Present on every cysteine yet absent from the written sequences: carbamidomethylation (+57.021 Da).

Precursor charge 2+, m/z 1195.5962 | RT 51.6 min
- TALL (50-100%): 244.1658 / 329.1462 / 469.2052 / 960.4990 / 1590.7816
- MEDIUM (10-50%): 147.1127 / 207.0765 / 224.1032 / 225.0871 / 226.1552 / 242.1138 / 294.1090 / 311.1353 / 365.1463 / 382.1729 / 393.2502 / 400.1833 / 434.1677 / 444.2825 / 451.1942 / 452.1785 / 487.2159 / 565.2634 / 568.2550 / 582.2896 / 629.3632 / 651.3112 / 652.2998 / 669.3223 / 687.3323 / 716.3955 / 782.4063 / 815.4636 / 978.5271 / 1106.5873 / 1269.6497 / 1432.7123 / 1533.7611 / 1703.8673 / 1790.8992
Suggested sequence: [Acetyl]-QASASLSLGTYYQYVSGQSIPK (prob. 90%)
Molecular formula: C107H164N26O36
Share of listed intensity explained: 79%
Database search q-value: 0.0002
Residues the ladder does not order: Q1-A2, G17-Q18, S19-I20
Annotated peaks: y1 (147.1127); y2 (244.1658); y4 (444.2825); y6 (629.3632); y7 (716.3955); y8 (815.4636); y9 (978.5271); y10 (1106.5873); y11 (1269.6497); y12 (1432.7123); y13 (1533.7611); y14 (1590.7816); y15 (1703.8673); y16 (1790.8992); b2 (242.1138); b3 (329.1462); b4 (400.1833); b5 (487.2159); b7 (687.3323); y2-H2O (226.1552); b2-H2O (224.1032); b2-NH3 (225.0871); b3-H2O (311.1353); b4-H2O (382.1729); b5-H2O (469.2052); b6-H2O (582.2896); b7-H2O (669.3223); b8-H2O (782.4063)

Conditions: Sampled organism(s): Prevotella intermedia ATCC 25611 = DSM 20706. The protease used was trypsin. Recorded on Orbitrap Fusion Lumos.